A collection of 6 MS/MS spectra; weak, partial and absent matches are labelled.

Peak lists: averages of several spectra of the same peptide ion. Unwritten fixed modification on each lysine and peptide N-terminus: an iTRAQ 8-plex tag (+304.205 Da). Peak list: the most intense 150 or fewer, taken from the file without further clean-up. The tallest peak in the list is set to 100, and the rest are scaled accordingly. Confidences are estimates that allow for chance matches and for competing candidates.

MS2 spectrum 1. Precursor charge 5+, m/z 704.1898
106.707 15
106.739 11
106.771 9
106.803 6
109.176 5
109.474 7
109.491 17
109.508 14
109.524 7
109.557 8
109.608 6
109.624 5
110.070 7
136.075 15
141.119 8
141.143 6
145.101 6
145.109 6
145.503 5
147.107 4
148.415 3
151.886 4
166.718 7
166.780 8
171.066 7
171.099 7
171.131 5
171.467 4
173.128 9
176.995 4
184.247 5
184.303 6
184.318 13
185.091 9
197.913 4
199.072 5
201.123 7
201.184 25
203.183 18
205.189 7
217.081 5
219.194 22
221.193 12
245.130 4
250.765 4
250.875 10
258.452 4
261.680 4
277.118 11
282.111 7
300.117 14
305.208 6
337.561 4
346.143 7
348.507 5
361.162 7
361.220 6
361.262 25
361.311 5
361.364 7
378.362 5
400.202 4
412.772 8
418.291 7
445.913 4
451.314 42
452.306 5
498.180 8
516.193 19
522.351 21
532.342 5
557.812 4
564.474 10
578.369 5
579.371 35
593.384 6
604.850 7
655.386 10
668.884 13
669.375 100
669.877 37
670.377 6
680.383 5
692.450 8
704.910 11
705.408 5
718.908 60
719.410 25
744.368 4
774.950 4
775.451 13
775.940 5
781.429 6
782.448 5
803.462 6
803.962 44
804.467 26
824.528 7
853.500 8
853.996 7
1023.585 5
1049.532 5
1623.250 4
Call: SKPETGEVIGVFESLQPSDTDLGAK, very high
Elemental formula: C134[13C]21H254N37[15N]3O51 | Calculated mass: 3515.9127 Da | Intensity explained: 46%
Peaks accounted for:
- y2^2, 261.680
- int(PSD-H2O), 282.111
- int(PSD), 300.117
- cleaved tag, 305.208
- b2^2, 412.772
- y1, 451.314
- int(PSDTD), 516.193
- y2, 522.351
- y3, 579.371
- b6^2, 604.850
- b7^2, 669.375
- b7^2+i, 669.877
- b7^2+2i, 670.377
- y4, 692.450
- b8^2, 718.908
- b8^2+i, 719.410
- b9^2, 775.451
- b9^2+i, 775.940
- b10^2, 803.962
- b10^2+i, 804.467
- b2, 824.528
- b11^2, 853.500
- b11^2+i, 853.996

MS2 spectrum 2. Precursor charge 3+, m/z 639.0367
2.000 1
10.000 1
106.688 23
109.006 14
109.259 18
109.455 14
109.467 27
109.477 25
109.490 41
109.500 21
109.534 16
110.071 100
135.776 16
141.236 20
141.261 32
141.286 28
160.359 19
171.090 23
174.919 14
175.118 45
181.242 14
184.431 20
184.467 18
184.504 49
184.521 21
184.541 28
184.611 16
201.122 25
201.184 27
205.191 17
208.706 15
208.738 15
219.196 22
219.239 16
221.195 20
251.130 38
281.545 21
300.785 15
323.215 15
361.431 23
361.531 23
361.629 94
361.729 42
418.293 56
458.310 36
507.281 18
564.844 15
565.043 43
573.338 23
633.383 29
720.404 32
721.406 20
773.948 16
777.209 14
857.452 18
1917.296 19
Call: LVDILAQ(deam)HFDIVAR, high
Elemental formula: C81[13C]7H143N22[15N]O24 | Calculated mass: 1914.0882 Da | Intensity explained: 23%
Peaks accounted for:
- imm H, 110.071
- y1, 175.118
- b1, 418.293
- y4, 458.310
- y5, 573.338
- y6, 720.404
- y6+i, 721.406
- y7, 857.452

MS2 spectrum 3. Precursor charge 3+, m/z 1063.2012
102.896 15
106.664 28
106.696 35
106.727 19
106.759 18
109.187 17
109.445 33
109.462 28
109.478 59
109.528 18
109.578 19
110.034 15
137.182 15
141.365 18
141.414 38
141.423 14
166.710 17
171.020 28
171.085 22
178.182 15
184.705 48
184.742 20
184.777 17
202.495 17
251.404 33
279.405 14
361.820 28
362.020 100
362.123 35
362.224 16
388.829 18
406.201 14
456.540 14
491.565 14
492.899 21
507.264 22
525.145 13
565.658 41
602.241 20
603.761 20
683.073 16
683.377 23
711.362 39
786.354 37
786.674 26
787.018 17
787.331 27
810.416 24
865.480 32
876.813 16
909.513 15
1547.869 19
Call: SDGFVVQTGDPEGPAEGFIDPSTEK, low
Peaks accounted for:
- b2, 507.264
- b4, 711.362
- b5, 810.416
- y5, 865.480

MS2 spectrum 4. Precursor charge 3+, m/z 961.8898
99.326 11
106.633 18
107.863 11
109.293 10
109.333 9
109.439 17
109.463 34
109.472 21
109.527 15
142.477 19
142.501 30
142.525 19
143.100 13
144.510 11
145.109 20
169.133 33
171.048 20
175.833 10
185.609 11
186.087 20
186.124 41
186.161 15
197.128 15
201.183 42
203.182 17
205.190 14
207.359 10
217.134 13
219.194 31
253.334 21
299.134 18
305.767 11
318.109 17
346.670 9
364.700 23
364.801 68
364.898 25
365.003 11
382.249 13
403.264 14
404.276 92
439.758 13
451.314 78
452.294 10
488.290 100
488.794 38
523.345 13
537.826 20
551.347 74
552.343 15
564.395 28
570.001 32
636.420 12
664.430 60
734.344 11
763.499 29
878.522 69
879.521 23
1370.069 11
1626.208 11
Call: VFLVDPVLATGGTIMAAMDLLK, high
Elemental formula: C118[13C]14H223N29[15N]2O35S2 | Calculated mass: 2882.6475 Da | Intensity explained: 34%
Peaks accounted for:
- int(AMD), 318.109
- b1, 404.276
- y1, 451.314
- a2, 523.345
- b2, 551.347
- b2+i, 552.343
- y2, 564.395
- a3, 636.420
- b3, 664.430
- b4, 763.499
- b5, 878.522
- b5+i, 879.521

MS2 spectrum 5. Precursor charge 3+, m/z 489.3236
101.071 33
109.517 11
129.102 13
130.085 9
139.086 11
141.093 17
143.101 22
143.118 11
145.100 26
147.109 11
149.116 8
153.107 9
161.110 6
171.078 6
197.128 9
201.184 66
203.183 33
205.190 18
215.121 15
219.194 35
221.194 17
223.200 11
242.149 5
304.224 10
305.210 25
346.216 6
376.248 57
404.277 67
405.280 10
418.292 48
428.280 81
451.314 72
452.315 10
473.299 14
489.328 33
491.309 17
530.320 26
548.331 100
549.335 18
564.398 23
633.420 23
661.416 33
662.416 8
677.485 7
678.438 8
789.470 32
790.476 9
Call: VSGLQLLK, very high
Elemental formula: C53[13C]14H120N16[15N]2O17 | Calculated mass: 1464.9489 Da | Intensity explained: 46%
Peaks accounted for:
- imm Q, 101.071
- cleaved tag, 305.210
- b1, 404.277
- b1+i, 405.280
- y1, 451.314
- y1+i, 452.315
- b2-H2O, 473.299
- b2, 491.309
- b3-H2O, 530.320
- b3, 548.331
- b3+i, 549.335
- y2, 564.398
- a4, 633.420
- b4, 661.416
- b4+i, 662.416
- y3, 677.485
- b5, 789.470
- b5+i, 790.476

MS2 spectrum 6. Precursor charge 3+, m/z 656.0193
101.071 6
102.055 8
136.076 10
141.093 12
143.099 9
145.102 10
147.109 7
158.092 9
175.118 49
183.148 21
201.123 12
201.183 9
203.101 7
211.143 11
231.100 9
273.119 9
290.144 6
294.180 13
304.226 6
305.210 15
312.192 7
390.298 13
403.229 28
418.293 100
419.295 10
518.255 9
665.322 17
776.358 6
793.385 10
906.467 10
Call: IPLTESDLQFDLDR, very high
Elemental formula: C80[13C]7H140N21[15N]O29 | Calculated mass: 1965.0362 Da | Intensity explained: 83%
Peaks accounted for:
- imm Q, 101.071
- imm E, 102.055
- y1-NH3, 158.092
- y1, 175.118
- int(PL-CO), 183.148
- int(TE-CO), 203.101
- int(PL), 211.143
- int(TE), 231.100
- y2-NH3, 273.119
- y2, 290.144
- int(PLT-H2O), 294.180
- cleaved tag, 305.210
- int(PLT), 312.192
- a1, 390.298
- y3, 403.229
- b1, 418.293
- b1+i, 419.295
- y4, 518.255
- y5, 665.322
- y6-NH3, 776.358
- y6, 793.385
- y7, 906.467

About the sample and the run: Material from Arabidopsis thaliana was analysed. The fragments were produced by HCD.